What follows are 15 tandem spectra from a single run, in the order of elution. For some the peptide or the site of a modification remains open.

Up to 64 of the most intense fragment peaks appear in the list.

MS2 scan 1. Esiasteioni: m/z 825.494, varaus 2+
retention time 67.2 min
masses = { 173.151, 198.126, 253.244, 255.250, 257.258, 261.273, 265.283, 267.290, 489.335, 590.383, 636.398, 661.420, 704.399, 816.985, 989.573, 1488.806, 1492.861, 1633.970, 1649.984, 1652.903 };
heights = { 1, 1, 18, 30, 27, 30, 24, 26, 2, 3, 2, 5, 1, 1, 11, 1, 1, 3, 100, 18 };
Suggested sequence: [+304.2071]-ALTAPQQGQK[+304.2071]
Chance of being right: 85%
PTMs: a TMTpro tag on the N-terminus and a TMTpro tag on K10
Annotation: y3 at 636.398, y6 at 989.573, b2 at 489.335, b3 at 590.383, b4 at 661.420, parent-NH3(2+) at 816.985, parent at 1649.984

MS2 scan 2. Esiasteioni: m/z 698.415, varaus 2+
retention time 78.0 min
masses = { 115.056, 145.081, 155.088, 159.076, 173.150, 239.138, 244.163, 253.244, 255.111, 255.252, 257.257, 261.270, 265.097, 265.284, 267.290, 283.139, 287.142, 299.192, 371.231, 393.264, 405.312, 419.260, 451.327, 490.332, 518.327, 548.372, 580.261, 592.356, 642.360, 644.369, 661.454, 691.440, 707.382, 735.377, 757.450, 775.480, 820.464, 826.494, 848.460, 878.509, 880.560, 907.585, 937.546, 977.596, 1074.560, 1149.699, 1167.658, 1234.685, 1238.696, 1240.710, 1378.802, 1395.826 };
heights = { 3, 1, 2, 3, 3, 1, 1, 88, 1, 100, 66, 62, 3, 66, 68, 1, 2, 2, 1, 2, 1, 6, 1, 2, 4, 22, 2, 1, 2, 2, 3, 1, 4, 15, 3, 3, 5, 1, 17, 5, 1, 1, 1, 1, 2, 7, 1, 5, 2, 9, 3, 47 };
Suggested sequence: [+304.2071]-NVGC[+57.0215]IPK[+304.2071]
Chance of being right: 70%
Annotation: y1 at 451.327, y2 at 548.372, y3 at 661.454, y5 at 878.509, b1 at 419.260, b2 at 518.327, b4 at 735.377, b5 at 848.460, a2 at 490.332, a4 at 707.382, a5 at 820.464, parent at 1395.826

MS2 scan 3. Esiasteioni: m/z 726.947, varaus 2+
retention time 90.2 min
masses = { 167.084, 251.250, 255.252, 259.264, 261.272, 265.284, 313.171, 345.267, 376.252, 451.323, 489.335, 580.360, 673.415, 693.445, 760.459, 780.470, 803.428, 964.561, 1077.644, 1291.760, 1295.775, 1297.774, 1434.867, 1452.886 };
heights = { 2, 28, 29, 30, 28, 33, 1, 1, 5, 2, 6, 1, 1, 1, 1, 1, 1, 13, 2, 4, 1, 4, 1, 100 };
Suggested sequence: [+304.2071]-AISPSIK[+304.2071]E
Chance of being right: 90%
PTMs: a TMTpro tag on the N-terminus and a TMTpro tag on K7
Annotation: y2 at 580.360, y3 at 693.445, y4 at 780.470, y6 at 964.561, y7 at 1077.644, b1 at 376.252, b2 at 489.335, b4 at 673.415, b5 at 760.459, parent at 1452.886

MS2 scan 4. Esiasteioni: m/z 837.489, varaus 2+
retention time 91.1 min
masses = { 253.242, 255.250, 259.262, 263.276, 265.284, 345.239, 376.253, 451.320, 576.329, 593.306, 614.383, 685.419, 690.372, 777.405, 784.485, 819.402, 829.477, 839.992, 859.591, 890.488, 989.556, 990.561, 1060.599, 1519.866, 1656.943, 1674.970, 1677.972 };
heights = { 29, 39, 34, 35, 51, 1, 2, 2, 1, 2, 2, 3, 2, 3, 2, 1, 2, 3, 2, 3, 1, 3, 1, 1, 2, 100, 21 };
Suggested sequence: [+304.2071]-AAENSLVAYK[+304.2071]
Chance of being right: 90%
PTMs: a TMTpro tag on the N-terminus and a TMTpro tag on K10
Annotation: y1 at 451.320, y2 at 614.383, y3 at 685.419, y4 at 784.485, b1 at 376.253, b3 at 576.329, b4 at 690.372, b5 at 777.405, b6 at 890.488, b7 at 989.556, b8 at 1060.599

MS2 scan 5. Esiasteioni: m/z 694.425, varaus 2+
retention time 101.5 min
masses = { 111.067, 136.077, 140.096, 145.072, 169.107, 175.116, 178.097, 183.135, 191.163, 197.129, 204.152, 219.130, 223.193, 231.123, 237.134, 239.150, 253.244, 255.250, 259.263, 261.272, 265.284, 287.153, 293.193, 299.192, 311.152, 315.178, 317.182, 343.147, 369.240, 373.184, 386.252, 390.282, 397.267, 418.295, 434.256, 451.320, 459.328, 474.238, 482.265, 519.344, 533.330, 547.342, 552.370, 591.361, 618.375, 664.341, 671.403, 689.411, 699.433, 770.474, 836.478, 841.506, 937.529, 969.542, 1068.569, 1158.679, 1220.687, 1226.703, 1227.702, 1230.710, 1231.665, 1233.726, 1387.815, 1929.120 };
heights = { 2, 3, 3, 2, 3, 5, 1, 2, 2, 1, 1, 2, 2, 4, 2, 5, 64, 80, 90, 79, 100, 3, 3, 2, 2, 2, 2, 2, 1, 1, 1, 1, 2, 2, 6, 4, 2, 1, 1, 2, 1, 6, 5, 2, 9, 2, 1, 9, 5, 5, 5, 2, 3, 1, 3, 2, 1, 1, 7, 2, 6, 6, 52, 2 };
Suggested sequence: [+304.2071]-ELAAFTK[+304.2071]
Chance of being right: 85%
PTMs: a TMTpro tag on the N-terminus and a TMTpro tag on K7
Annotation: y1 at 451.320, y2 at 552.370, y3 at 699.433, y4 at 770.474, y5 at 841.506, b1 at 434.256, b2 at 547.342, b3 at 618.375, b4 at 689.411, b5 at 836.478, b6 at 937.529, b4-H2O at 671.403, a2 at 519.344

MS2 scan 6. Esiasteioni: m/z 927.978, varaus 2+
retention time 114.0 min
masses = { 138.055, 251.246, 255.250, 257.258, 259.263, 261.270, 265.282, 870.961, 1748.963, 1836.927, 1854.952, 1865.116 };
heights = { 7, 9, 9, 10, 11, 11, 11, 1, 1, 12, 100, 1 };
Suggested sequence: [+304.2071]-SMELLTSSLNEGRN
Chance of being right: 60%
Annotation: parent at 1854.952

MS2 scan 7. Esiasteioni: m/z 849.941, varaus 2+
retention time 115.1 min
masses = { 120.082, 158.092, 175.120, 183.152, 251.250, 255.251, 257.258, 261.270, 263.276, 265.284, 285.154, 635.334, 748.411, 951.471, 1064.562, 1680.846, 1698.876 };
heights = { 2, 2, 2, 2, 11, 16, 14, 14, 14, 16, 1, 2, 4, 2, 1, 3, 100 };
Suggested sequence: [+304.2071]-SNELPLSMNSFR
Chance of being right: 90%
PTMs: a TMTpro tag on the N-terminus
Annotation: y1 at 175.120, y8 at 951.471, y9 at 1064.562, b3 at 635.334, b4 at 748.411, y1-NH3 at 158.092, parent at 1698.876, Imm-F at 120.082

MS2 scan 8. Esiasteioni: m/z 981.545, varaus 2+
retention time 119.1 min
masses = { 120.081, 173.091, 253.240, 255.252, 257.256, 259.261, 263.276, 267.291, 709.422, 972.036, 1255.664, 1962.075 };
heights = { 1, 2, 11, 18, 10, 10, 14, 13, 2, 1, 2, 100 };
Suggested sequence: [+304.2071]-YQISAGDFPEVK[+304.2071]
Chance of being right: 50%
Annotation: b3 at 709.422, parent at 1962.075, Imm-F at 120.081

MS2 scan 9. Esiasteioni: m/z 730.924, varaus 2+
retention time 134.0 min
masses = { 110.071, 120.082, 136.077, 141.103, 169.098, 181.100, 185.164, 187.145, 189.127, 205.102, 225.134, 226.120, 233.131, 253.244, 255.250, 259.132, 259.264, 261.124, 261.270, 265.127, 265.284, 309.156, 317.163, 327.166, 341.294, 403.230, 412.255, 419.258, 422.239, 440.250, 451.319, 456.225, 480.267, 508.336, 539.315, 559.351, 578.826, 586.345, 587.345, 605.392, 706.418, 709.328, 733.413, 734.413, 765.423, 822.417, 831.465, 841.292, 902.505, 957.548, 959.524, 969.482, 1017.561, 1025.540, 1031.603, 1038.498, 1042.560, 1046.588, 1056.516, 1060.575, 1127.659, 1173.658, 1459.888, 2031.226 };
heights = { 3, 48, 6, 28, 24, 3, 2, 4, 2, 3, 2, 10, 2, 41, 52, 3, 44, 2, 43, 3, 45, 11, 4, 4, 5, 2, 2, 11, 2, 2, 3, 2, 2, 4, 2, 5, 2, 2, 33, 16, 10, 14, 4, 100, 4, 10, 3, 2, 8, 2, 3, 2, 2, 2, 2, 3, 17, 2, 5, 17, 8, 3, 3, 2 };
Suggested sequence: [+304.2071]-NPAFPAGTIVVA
Chance of being right: 99%
PTMs: a TMTpro tag on the N-terminus
Annotation: y2 at 189.127, y6 at 559.351, b1 at 419.258, b3 at 587.345, b4 at 734.413, b5 at 831.465, b6 at 902.505, b7 at 959.524, b8 at 1060.575, b9 at 1173.658, b8-H2O at 1042.560, a4 at 706.418, internal-PAG at 226.120, internal-PAGT at 327.166, internal-PAGTI at 440.250, internal-PAGTIV at 539.315, Imm-F at 120.082

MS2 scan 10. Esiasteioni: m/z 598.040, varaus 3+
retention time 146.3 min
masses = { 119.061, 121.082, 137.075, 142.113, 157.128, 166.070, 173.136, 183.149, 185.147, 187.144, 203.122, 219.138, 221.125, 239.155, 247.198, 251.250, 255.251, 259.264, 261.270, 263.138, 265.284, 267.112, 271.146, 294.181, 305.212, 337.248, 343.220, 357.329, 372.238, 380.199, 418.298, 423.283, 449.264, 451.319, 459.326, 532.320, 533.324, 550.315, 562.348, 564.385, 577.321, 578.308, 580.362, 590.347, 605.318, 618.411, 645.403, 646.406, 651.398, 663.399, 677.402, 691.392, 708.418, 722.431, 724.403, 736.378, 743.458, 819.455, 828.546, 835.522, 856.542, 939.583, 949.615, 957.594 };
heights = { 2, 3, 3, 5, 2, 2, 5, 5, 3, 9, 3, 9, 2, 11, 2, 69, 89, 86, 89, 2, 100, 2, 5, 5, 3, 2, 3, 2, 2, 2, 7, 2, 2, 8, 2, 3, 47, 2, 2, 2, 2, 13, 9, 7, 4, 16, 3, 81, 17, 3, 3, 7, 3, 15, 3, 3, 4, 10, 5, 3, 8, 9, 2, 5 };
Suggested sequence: [+304.2071]-LDLPLTIAAEK[+304.2071]
Chance of being right: 99%
PTMs: a TMTpro tag on the N-terminus and a TMTpro tag on K11
Annotation: y1 at 451.319, y2 at 580.362, y3 at 651.398, y4 at 722.431, y5 at 835.522, b1 at 418.298, b2 at 533.324, b3 at 646.406, b4 at 743.458, b5 at 856.542, b6 at 957.594, y2-H2O at 562.348, b6-H2O at 939.583, a3 at 618.411, a5 at 828.546, whole tag at 305.212

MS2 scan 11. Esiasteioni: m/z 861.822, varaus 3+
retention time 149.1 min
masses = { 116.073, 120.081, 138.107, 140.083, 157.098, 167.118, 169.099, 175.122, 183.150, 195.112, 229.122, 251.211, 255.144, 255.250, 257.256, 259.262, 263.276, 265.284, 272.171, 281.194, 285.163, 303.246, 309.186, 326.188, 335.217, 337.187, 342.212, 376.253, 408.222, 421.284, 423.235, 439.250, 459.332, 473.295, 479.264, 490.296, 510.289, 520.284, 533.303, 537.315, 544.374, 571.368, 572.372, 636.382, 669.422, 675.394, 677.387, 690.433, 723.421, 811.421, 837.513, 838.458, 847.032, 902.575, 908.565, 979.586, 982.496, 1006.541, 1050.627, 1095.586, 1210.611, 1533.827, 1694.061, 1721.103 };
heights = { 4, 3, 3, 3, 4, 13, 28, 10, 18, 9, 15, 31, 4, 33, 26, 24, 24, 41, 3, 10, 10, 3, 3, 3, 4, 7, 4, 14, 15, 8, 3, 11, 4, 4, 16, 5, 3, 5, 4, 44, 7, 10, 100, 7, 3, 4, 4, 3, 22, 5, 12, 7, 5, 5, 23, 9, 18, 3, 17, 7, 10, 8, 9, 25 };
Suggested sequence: [+304.2071]-APVPPAAAAPLLDLGSDSVPPAPR
Chance of being right: 99%
PTMs: a TMTpro tag on the N-terminus
Annotation: y1 at 175.122, y2 at 272.171, y5 at 537.315, y6 at 636.382, y7 at 723.421, y8 at 838.458, y10 at 982.496, y11 at 1095.586, y12 at 1210.611, y15 at 1533.827, y21(2+) at 1006.541, b1 at 376.253, b2 at 473.295, b3 at 572.372, b4 at 669.422, b6 at 837.513, b7 at 908.565, b8 at 979.586, b9 at 1050.627, y2-NH3 at 255.144, y3-NH3 at 326.188, y4-NH3 at 423.235, y5-NH3 at 520.284, a3 at 544.374, internal-PP-CO at 167.118, internal-PA at 169.099, internal-PP at 195.112, internal-PPAA at 337.187, internal-PPAAA at 408.222, internal-PPAAAA at 479.264

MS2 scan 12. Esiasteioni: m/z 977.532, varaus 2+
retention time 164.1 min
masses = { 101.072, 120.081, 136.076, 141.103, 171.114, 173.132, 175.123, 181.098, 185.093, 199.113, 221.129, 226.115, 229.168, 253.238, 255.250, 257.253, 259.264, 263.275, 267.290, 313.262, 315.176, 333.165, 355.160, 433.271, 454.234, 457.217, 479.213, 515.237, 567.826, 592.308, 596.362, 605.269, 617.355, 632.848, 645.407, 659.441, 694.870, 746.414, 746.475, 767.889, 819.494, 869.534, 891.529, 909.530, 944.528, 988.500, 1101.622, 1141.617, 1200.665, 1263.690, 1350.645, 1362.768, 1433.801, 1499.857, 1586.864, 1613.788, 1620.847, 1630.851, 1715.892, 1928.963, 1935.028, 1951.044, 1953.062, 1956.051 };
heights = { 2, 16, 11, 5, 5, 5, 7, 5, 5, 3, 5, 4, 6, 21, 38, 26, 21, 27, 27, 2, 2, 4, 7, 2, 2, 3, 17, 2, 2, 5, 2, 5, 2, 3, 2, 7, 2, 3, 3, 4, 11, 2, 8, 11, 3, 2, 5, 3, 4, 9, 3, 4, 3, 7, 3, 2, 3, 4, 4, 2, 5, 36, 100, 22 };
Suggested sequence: [+304.2071]-QLISYPQEVIPTFD
Chance of being right: 75%
Annotation: y4 at 479.213, y5 at 592.308, b1 at 433.271, b3 at 659.441, b4 at 746.475, b5 at 909.530, b8 at 1263.690, b9 at 1362.768, b5-H2O at 891.529, Imm-Q at 101.072, Imm-F at 120.081, Imm-Y at 136.076

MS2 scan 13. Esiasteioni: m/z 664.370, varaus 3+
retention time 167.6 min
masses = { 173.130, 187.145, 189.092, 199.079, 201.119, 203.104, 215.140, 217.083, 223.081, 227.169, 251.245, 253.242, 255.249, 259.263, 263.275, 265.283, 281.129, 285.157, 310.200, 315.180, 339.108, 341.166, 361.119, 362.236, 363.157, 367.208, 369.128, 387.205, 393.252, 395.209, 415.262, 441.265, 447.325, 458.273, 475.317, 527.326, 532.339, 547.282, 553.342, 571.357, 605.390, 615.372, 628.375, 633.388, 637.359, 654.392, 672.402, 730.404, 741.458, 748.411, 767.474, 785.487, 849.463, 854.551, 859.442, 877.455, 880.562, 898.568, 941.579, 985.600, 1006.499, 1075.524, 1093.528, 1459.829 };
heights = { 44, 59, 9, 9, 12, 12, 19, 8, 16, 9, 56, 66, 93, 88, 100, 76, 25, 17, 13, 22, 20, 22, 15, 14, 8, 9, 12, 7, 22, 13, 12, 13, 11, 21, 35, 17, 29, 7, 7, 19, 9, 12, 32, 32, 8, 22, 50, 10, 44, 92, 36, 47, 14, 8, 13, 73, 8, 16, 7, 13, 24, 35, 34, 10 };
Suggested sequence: [+304.2071]-GLGTDEESILTLLT[-18.0106]SR
Chance of being right: 50%
Other candidates: [+304.2071]-GLGTDEESILTLLTS[-18.0106]R - 35%
Annotation for the first candidate: y4 at 458.273, y5 at 571.357, y6 at 672.402, y7 at 785.487, y8 at 898.568, y9 at 985.600, b1 at 362.236, b2 at 475.317, b3 at 532.339, b4 at 633.388, b5 at 748.411, b6 at 877.455, b7 at 1006.499, b8 at 1093.528, y5-H2O at 553.342, y6-H2O at 654.392, y7-H2O at 767.474, y8-H2O at 880.562, b4-H2O at 615.372, b5-H2O at 730.404, b6-H2O at 859.442, b8-H2O at 1075.524, a2 at 447.325, a4 at 605.390, a6 at 849.463

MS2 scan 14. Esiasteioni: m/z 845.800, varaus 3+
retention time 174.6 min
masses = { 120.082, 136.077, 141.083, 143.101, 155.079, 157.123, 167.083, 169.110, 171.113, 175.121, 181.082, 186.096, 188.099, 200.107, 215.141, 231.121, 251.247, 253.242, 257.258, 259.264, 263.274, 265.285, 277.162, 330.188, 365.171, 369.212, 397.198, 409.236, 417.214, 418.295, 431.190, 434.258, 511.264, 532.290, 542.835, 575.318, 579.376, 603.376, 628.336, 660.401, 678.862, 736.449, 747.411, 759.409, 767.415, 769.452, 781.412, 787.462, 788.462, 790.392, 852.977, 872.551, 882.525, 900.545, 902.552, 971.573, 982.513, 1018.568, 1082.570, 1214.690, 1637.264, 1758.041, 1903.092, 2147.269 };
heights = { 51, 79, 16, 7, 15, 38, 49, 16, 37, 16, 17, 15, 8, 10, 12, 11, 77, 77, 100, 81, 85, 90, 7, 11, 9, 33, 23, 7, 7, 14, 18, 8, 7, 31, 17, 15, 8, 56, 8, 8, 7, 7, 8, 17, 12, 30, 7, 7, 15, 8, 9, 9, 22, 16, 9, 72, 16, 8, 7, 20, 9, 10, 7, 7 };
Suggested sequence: [+304.2071]-IGQPSIALEYINTAIESTPTL
Chance of being right: 90%
PTMs: a TMTpro tag on the N-terminus
Annotation: b1 at 418.295, b3 at 603.376, b5 at 787.462, b6 at 900.545, b7 at 971.573, y2-H2O at 215.141, b5-H2O at 769.452, b6-H2O at 882.525, a6 at 872.551, internal-PSIA at 369.212, Imm-Y at 136.077

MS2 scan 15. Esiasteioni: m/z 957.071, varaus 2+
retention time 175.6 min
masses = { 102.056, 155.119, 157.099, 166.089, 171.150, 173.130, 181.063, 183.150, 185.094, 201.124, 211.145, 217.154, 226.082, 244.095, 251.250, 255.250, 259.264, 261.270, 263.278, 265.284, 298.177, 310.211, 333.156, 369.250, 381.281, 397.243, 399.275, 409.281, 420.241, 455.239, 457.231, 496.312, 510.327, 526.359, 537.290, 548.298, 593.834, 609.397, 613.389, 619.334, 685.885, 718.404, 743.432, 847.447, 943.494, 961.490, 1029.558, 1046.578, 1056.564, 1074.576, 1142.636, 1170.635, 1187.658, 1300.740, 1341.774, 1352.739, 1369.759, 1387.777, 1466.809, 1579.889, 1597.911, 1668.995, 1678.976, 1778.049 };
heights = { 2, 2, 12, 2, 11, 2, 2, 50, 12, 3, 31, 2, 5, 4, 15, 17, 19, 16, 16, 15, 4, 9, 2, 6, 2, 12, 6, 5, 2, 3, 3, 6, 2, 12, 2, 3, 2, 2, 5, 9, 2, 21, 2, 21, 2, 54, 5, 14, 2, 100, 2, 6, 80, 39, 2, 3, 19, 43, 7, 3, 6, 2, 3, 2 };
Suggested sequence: [+304.2071]-DQAVENILLSPLVVV
Chance of being right: 99%
PTMs: a TMTpro tag on the N-terminus
Annotation: y2 at 217.154, y5 at 526.359, y6 at 613.389, b1 at 420.241, b2 at 548.298, b3 at 619.334, b4 at 718.404, b5 at 847.447, b6 at 961.490, b7 at 1074.576, b8 at 1187.658, b9 at 1300.740, b10 at 1387.777, b12 at 1597.911, b7-H2O at 1056.564, b8-NH3 at 1170.635, b10-H2O at 1369.759, b11-H2O at 1466.809, b12-H2O at 1579.889, b13-H2O at 1678.976, b14-H2O at 1778.049, a7 at 1046.578, internal-LS-CO at 173.130, internal-PL-CO at 183.150, internal-LS at 201.124, internal-PL at 211.145, internal-LSP at 298.177, internal-PLV at 310.211, internal-SPLV at 397.243, internal-PLVV at 409.281, Imm-E at 102.056

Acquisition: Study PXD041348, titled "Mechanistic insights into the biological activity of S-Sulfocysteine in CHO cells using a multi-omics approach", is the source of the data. Source species: Cricetulus griseus. The sample: run type: fraction series; strain: CHO-K1 GS; material: cells; extract: tryptic peptides, high pH reversed-phase fraction; fraction: fraction 3. Cleavage enzyme: trypsin. Recorded on timsTOF Pro.